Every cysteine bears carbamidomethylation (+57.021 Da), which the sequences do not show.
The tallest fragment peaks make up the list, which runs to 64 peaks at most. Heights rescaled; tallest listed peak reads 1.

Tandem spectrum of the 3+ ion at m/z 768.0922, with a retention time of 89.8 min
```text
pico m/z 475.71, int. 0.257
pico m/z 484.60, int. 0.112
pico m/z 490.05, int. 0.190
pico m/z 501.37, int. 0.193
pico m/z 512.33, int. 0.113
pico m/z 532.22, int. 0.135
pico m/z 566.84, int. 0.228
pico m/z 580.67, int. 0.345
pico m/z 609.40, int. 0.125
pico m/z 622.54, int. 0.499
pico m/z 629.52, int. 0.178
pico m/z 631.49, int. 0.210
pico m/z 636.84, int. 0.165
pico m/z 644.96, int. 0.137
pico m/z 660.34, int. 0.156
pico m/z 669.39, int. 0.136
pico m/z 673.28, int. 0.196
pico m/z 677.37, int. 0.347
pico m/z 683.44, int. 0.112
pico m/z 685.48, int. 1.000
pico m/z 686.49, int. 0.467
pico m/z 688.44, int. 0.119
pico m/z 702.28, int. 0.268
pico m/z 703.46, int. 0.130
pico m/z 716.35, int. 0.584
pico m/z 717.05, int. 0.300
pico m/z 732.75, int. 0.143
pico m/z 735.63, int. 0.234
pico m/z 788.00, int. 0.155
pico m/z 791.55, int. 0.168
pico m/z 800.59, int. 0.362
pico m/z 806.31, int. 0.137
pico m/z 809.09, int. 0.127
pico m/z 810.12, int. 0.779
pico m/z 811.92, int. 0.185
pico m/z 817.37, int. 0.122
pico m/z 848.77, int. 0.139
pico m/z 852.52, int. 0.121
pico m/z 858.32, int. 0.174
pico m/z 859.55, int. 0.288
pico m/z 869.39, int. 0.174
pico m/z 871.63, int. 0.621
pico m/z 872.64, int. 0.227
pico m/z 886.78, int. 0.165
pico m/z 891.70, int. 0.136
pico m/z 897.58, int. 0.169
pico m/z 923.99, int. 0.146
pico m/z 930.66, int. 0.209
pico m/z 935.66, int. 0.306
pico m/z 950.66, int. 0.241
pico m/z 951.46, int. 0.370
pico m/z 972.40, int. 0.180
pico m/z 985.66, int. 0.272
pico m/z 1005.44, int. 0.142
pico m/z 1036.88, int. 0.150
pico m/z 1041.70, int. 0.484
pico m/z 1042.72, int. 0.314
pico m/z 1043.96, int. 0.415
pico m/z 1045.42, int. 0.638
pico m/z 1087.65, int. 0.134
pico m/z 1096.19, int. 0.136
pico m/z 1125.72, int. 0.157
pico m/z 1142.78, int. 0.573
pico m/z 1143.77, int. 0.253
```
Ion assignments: {"y6": 685.48, "y7 +W": 871.63, "y9 +GL": 1041.70, "y10 +T": 1142.78, "y16^2": 951.46, "b8": 950.66, "b10^2 +PL": 580.67, "b11^2 +T": 631.49, "b13^2 +GL": 716.35, "b15^2 +WP": 858.32, "b11-18^2": 622.54, "b12^2 or b6-17": 660.34, "b6 or y12^2": 677.37, "y6 iso1": 686.49, "y7 iso1": 872.64, "y9 iso1": 1042.72, "y10 iso1": 1143.77}
Possible identities:
1. GGMRKFICPLTGLWPINTLK, 99%
PTMs: only the fixed ones; Calculated mass: 2301.2490 Da; Explained intensity: 42%; Backbone bonds with an ion: 7 of 19; Species: Homo sapiens; Observed mass: 2301.255 Da; Order taken from the database: G1-R4, K5-C8, P9-L10, G12-L13, I16-K20

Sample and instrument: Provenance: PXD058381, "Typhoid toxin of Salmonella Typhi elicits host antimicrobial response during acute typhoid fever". This one is from Homo sapiens. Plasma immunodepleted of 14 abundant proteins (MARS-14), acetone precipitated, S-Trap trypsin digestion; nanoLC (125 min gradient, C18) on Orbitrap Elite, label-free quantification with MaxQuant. Sample details: material: blood plasma, immunodepleted of 14 abundant proteins. The peptides result from digestion with trypsin. Which instrument and fragmentation? LTQ Orbitrap Elite and CID. Fragments were measured at unit resolution, so match them within 0.5 m/z.